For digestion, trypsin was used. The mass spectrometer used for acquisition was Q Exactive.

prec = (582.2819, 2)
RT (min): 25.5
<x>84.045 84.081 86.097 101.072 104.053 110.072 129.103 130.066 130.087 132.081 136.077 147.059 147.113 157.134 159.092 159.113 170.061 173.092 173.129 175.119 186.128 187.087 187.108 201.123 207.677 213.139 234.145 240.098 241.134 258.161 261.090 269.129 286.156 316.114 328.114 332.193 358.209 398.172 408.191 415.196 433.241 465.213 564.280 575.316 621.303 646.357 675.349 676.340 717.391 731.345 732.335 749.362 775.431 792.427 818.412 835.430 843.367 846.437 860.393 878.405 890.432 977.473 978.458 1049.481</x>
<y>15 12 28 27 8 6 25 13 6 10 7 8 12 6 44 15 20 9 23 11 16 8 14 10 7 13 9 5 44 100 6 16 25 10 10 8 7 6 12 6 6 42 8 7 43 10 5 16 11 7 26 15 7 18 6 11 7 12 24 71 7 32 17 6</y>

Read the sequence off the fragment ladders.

The precursor sits at m/z 582.2819 with charge 2+, so the neutral mass is 1162.549 Da.

y ladder as read from the C-terminus, with water plus a proton (19.018) as the base:
y1 147.113: +128.095 = K
y2 234.145: +87.032 = S
y ion 408.191: +174.046 = possibly S + S
y ion 465.213: +57.022 = G
y ion 564.280: +99.067 = V
y ion 621.303: +57.023 = G
y ion 749.362: +128.059 = Q
y ion 878.405: +129.043 = E
y ion 977.473: +99.068 = V
Step from the last y ion to MH+: 186.08 = W

The b-ion series, read from the N-terminus, with a start of 1.007 (one proton):
b2 286.156: +285.149 = a gap that may be E + R, or V + W (this step gives no order)
b3 415.196: +129.040 = E

Reading, N- to C-terminus: WVEQGVG(174.046 Da)SK (unresolved stretches are given as masses).

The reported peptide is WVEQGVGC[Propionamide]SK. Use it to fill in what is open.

Gap 174.046 -> C[Propionamide] (174.046)
Whole peptide: calculated 1162.544 Da, measured 1162.549.

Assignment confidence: probable, 90%
Interpreted peaks: 147.113 is y1; 234.145 is y2; 408.191 is y3; 465.213 is y4; 564.280 is y5; 621.303 is y6; 749.362 is y7; 878.405 is y8; 977.473 is y9; 286.156 is b2; 415.196 is b3; 129.103 is y1-H2O; 130.087 is y1-NH3; 731.345 is y7-H2O; 732.335 is y7-NH3; 860.393 is y8-H2O; 258.161 is a2; 84.045 is Imm-E-H2O; 84.081 is Imm-K-NH3; 101.072 is Imm-Q; 159.092 is Imm-W